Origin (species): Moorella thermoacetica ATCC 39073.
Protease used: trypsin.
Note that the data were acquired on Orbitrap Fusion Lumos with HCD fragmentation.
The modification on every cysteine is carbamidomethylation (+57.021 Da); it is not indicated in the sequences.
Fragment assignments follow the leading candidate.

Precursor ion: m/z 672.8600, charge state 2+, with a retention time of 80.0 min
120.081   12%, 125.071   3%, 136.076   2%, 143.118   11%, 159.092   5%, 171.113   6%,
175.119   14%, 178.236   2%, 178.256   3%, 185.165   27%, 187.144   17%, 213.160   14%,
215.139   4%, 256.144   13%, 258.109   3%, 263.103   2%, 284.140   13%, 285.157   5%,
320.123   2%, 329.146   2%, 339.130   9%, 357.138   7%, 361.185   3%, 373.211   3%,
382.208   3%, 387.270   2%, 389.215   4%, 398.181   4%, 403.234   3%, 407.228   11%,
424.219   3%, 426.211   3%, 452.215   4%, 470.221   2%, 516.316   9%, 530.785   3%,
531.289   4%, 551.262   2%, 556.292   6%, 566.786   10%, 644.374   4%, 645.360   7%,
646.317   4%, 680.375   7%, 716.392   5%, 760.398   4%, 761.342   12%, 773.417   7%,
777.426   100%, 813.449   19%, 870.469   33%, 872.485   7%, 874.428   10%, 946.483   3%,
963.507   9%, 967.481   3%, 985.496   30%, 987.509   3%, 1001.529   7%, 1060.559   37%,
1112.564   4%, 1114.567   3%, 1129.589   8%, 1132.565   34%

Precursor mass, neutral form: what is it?
From (m/z − 1.00728) × 2 we get 1343.705 Da.

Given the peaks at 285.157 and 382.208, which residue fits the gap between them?
The spacing comes out at 97.051. That corresponds to proline (P), residue mass 97.053.

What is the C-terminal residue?
R, that is, arginine.

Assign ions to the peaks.
Y immonium = 136.08 | a2+ = 143.12 | W immonium = 159.09 | b2+ = 171.11 | y1+ = 175.12 | b3+ = 285.16 | b4+ = 382.21 | y7++ = 389.22 | int. NPW = 398.18 | y9++ = 530.79 | b5-NH3+ = 551.26 | y6+ = 680.38 | y7-NH3+ = 760.40 | y7+ = 777.43 | y8-NH3+ = 946.48 | y8+ = 963.51 | y9+ = 1060.56

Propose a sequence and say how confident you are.
GLNPWPGAYTLR
Assignment confidence: 99%

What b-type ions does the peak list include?
b2, b3 and b4.

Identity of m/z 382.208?
That peak, m/z 382.208, is b4+: the first 4 residues (GLNP), charge 1+.

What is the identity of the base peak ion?
That's y7+ at m/z 777.426, in other words the last 7 residues (PGAYTLR), charge 1+.

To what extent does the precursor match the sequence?
Calc. m/z 672.8566, error +5.1 ppm.